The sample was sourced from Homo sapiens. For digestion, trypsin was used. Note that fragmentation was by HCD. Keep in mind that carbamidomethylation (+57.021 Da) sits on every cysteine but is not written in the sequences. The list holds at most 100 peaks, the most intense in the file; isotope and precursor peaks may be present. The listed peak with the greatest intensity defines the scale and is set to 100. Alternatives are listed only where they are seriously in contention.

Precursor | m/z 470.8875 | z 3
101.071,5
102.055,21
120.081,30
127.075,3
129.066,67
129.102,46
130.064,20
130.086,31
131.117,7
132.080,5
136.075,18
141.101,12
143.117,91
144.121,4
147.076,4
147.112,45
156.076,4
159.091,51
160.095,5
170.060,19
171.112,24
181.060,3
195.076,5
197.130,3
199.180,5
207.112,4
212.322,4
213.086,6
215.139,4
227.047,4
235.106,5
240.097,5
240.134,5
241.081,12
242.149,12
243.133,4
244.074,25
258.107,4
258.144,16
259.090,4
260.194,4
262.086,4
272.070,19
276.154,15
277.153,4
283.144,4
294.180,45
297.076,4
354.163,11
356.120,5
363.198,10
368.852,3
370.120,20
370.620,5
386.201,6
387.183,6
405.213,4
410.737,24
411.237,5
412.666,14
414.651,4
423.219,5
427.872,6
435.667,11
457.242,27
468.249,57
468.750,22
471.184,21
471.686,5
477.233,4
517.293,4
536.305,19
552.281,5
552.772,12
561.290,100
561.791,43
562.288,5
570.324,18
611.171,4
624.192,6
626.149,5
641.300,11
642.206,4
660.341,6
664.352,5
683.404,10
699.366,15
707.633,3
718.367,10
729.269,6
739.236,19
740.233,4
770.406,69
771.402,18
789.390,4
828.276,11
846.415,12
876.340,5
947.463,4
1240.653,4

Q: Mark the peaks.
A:
147.112	y1
276.154	y2
517.293	y4
410.737	y6++
468.249	y7++
561.290	y8++
641.300	y9++
427.872	y9+++
129.102	y1-H2O
130.086	y1-NH3
258.144	y2-H2O
386.201	y3-H2O
387.183	y3-NH3
552.281	y8-H2O++
552.772	y8-NH3++
272.070	b2-H2O
729.269	b5-H2O
876.340	b6-H2O
102.055	a1
262.086	a2
101.071	immonium Q
120.081	immonium F
159.091	immonium W
160.095	immonium W isotope
411.237	y6++ isotope
468.750	y7++ isotope
561.791	y8++ isotope
562.288	y8++ 2nd isotope

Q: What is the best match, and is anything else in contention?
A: ECWDRFLQEK
Match confidence: 0.99
Could also be: none in contention